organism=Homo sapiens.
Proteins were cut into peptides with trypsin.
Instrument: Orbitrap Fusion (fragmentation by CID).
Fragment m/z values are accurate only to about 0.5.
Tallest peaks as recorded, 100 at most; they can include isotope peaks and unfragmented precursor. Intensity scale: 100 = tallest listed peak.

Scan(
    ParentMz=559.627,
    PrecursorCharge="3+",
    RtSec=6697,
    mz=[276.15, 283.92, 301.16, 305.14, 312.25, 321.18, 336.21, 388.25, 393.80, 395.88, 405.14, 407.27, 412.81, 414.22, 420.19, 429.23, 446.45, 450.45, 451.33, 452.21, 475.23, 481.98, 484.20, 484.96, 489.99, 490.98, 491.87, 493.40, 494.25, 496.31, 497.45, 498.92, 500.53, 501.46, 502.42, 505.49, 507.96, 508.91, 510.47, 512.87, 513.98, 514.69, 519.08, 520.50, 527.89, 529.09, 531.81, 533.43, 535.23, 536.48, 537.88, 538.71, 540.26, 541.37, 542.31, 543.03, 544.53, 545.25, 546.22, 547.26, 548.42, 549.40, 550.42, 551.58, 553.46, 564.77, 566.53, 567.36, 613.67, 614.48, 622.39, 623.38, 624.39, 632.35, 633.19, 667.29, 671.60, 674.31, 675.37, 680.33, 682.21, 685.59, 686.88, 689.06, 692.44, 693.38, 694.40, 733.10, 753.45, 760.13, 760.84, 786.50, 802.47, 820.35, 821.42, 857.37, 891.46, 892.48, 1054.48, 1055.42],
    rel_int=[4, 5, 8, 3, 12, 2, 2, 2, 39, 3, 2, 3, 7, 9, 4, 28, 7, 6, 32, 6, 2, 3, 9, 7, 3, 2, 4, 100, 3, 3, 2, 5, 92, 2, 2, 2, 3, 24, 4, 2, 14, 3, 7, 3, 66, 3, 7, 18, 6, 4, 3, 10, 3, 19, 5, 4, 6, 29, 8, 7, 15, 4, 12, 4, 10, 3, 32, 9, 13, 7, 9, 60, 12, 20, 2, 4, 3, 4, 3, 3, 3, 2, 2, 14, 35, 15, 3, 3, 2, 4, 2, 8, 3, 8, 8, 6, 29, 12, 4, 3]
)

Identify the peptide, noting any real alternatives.
TAQIMFQAYGDK(+304.21)
Estimated confidence: 99%

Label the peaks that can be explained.
451.33 y1
623.38 y3
312.25 y3^2+
786.50 y4
393.80 y4^2+
429.23 y5^2+
493.40 y6^2+
632.35 y8^2+
689.06 y9^2+
301.16 b3
414.22 b4
545.25 b5
692.44 b6
820.35 b7
891.46 b8
1054.48 b9
527.89 b9^2+
613.67 b11^2+
548.42 y2-H2O
566.53 y2 or y7^2+
452.21 y1 isotope
546.22 b5 isotope
624.39 y3 isotope
693.38 b6 isotope
892.48 b8 isotope
1055.42 b9 isotope

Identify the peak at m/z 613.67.
The annotation at m/z 613.67 is b11^2+, which stands for the first 11 residues (TAQIMFQAYGD), charge 2+.

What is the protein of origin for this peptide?
Acetyl-CoA carboxylase 1 (ACACA, Q13085), residues 1553 to 1564.

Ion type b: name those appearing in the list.
b3, b4, b5, b6, b7, b8, b9 and b11.

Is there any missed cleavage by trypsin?
No site was missed.